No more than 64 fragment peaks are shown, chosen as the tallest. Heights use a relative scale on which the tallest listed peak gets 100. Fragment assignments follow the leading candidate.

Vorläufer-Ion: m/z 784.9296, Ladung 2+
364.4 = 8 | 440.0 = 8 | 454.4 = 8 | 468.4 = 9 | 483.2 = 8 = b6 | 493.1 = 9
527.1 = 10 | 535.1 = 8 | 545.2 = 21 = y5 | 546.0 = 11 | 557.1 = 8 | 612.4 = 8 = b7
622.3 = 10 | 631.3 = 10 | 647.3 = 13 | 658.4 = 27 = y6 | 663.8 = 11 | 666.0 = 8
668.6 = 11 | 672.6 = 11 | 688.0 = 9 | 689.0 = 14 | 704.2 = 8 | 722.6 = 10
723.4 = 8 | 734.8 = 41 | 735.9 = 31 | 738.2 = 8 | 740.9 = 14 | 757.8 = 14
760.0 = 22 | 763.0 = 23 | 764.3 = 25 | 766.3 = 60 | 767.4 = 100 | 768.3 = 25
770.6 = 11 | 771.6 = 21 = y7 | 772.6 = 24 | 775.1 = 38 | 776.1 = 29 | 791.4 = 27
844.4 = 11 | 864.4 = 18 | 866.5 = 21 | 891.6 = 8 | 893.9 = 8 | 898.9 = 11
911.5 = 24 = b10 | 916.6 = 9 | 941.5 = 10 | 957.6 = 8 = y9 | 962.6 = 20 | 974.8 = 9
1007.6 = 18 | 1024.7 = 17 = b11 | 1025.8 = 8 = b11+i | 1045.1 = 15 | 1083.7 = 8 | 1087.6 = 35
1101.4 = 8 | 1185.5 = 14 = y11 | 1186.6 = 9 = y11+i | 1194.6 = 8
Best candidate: GGGVIVESVILPDGEK - 90%
Formula: C69H117N17O24; Calculated mass: 1567.8457 Da; Precursor mass error: -0.7 ppm; Explained intensity: 15%; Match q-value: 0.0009; Neutral mass: 1567.845 Da

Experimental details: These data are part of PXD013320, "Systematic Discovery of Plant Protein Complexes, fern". Source organism: Ceratopteris richardii. Experimental condition: run type: fraction series; material: frond extract; extract: native extract, size exclusion chromatography. The proteins had been digested by trypsin. Spectra were acquired on Orbitrap Fusion. Fragments were measured at unit resolution, so match them within 0.5 m/z.